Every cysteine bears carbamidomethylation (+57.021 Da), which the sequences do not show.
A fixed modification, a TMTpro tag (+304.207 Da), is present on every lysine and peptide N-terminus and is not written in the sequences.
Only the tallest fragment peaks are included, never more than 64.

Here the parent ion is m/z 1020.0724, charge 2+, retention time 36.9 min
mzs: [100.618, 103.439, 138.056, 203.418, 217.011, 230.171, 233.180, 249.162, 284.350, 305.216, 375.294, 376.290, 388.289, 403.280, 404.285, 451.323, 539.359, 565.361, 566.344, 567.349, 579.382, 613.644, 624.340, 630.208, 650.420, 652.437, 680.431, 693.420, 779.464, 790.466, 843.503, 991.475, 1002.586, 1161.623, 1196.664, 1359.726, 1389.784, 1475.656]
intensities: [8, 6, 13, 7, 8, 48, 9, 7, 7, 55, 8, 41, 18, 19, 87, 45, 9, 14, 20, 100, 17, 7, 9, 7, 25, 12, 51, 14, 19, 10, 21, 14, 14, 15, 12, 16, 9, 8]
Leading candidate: VYIYSSGSVEAQK
Estimated confidence: 0.99
Mass error: +3.5 ppm
Bonds covered: 9 of 12
Protein match: Enolase-phosphatase E1 (Enoph1, Q8BGB7)
Protein's organism: Mus musculus
Precursor neutral mass: 2038.130 Da
Residues whose order the peaks leave open: S5-S8
Ion assignments: {"305.216": "intact tag", "376.290": "a1", "404.285": "b1", "451.323": "y1", "539.359": "a2", "567.349": "b2", "579.382": "y2", "650.420": "y3", "652.437": "a3", "680.431": "b3", "779.464": "y4", "843.503": "b4", "1161.623": "b8", "1196.664": "y9", "1359.726": "y10"}

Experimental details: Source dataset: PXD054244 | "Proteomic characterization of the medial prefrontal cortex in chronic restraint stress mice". The sample derives from Mus musculus. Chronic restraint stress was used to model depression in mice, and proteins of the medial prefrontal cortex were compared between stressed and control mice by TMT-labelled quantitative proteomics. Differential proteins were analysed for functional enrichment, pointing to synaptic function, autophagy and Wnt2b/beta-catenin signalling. Recorded for this sample: material: medial prefrontal cortex. Proteins were proteolysed with trypsin. The measurements were made on Orbitrap Fusion Lumos.